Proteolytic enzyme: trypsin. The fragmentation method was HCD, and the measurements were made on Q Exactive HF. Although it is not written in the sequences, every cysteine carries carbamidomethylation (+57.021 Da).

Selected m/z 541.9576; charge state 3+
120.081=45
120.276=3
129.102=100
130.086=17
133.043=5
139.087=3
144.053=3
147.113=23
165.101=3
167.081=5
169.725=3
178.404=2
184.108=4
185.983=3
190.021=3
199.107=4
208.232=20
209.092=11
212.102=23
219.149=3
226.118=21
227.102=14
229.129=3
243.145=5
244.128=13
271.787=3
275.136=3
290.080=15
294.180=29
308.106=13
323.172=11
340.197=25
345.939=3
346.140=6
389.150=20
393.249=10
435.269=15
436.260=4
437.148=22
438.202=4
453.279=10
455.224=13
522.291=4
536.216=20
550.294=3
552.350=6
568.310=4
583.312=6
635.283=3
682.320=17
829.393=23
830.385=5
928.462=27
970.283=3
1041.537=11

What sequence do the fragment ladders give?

Precursor neutral mass is 1622.851 Da (m/z 541.9576, charge state 3+).

y series, read from the C-terminus, beginning at water plus a proton (19.018):
y1 147.113: +128.095 = K
y2 294.180: +147.067 = F
y3 393.249: +99.069 = V
y4 522.291: +129.042 = E
y5 682.320: +160.029 = C(+57.02)
y6 829.393: +147.073 = F
y7 928.462: +99.069 = V
y8 1041.537: +113.075 = L/I
End of the y ladder to MH+: 582.32 = a stretch that the mass alone does not identify

b ladder, read from the N-terminal end, beginning with a proton (1.007):
b2 244.128: +243.121 = a gap (could be D + K, or G + W, or R + S, in either order)
b4 455.224: +211.096 = a gap (could be N + P, in either order)

From b 455.224, y 1041.537 and the neutral mass: 128.10 = K

Putting the steps together: <gap 243.121><gap 211.096>KLVFCEVFK. This is not a full sequence. Each L may be isoleucine.

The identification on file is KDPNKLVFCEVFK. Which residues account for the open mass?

KD accounts for the 243.121 gap (calc. 243.122).
PN accounts for the 211.096 gap (calc. 211.096).
Whole peptide: calculated 1622.849 Da, measured 1622.851.

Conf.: firm
Identified fragments: 147.113 y1; 294.180 y2; 393.249 y3; 522.291 y4; 682.320 y5; 829.393 y6; 928.462 y7; 1041.537 y8; 244.128 b2; 455.224 b4; 129.102 y1-H2O; 130.086 y1-NH3; 226.118 b2-H2O; 227.102 b2-NH3; 323.172 b3-H2O; 184.108 int PN-CO; 212.102 int PN; 243.145 int NK; 290.080 int CE; 308.106 int FC; 340.197 int PNK; 389.150 int CEV; 437.148 int FCE; 453.279 int PNKL; 536.216 int VFCE; 552.350 int PNKLV; 120.081 imm. F; 133.043 imm. C(cam)